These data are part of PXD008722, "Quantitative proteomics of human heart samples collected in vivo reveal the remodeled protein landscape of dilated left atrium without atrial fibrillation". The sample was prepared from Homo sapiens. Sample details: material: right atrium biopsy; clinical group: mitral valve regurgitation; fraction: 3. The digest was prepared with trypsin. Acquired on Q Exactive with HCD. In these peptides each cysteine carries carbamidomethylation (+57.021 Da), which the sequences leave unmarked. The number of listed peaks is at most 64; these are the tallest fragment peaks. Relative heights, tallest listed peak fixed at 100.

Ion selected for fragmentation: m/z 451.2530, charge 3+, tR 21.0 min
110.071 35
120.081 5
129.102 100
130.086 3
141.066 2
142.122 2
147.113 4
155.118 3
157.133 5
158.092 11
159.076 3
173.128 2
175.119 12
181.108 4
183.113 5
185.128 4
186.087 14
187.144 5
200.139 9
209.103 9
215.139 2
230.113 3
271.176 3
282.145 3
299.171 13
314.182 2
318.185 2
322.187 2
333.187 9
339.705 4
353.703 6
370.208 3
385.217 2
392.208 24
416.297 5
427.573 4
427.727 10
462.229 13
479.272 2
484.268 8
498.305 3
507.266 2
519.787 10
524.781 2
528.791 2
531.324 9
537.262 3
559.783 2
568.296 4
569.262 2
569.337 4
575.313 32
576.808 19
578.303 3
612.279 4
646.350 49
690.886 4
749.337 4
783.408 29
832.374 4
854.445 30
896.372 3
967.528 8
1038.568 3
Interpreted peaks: 175.119 y1 +R, 333.187 y3 +SA, 462.229 y4 +Q[Deamidated], 575.313 y5 +L, 646.350 y6 +A, 783.408 y7 +H, 392.208 y7(2+), 854.445 y8 +A, 427.727 y8(2+), 967.528 y9 +L, 484.268 y9(2+), 1038.568 y10 +A, 519.787 y10(2+), 576.808 y11(2+) +N, 427.573 y12(3+) +K, 200.139 b2 +AK, 314.182 b3 +N, 385.217 b4 +A, 498.305 b5 +L, 569.337 b6 +A, 353.703 b7(2+) +H, 158.092 y1-NH3, 568.296 y11-NH3(2+), 183.113 b2-NH3, 141.066 internal SA-H2O, 157.133 internal AL-CO, 159.076 internal SA, 181.108 internal AH-CO, 185.128 internal AL, 186.087 internal NA, 209.103 internal AH, 299.171 internal NAL, 322.187 internal LAH, 370.208 internal NALA, 110.071 H immonium
Sequence: AKNALAHALQ[Deamidated]SAR
Confidence: 99%
Modifications: deamidation on Q10
Molecular formula: C57H98N20O18
Calculated mass: 1350.7368 Da
Intensity explained: 67%
Backbone bonds with an ion: 11 of 12
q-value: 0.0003